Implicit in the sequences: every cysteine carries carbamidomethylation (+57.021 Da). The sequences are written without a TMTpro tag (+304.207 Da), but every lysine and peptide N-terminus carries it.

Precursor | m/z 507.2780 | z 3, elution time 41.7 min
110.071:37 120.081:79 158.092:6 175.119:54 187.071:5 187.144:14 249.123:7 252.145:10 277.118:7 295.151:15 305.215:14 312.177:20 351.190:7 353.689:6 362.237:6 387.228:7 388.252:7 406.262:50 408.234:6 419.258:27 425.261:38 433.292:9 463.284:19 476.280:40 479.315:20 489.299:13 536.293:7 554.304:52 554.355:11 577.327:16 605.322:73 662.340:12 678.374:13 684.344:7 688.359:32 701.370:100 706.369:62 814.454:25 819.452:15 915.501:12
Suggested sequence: NGETLFELHR
ID confidence: 99%
Elemental formula: C61[13C]7H107N17[15N]2O20
Calculated monoisotopic mass: 1518.8115 Da
Precursor mass error: +0.4 ppm
Share of listed intensity explained: 81%
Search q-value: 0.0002
Protein's organism: Homo sapiens
Neutral mass: 1518.812 Da
Stretches of unproven order: none
Annotation:
y1: 175.119
y2: 312.177
y3: 425.261
y4: 554.304
y5: 701.370
y5²⁺: 351.190
y6: 814.454
y7: 915.501
b1: 419.258
b2: 476.280
b3: 605.322
b4: 706.369
b5: 819.452
y1-NH3: 158.092
y2-NH3: 295.151
y3-NH3: 408.234
y4-H2O: 536.293
y5-NH3: 684.344
b4-H2O: 688.359
a3: 577.327
a4: 678.374
internal GE: 187.071
internal FE-CO: 249.123
internal FE: 277.118
Imm-H: 110.071
Imm-F: 120.081
whole tag: 305.215

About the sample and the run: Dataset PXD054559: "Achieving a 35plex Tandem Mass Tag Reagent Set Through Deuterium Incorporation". The origin of the sample is Homo sapiens. The sample: material: cells. Digestion: trypsin. The fragments were produced by HCD.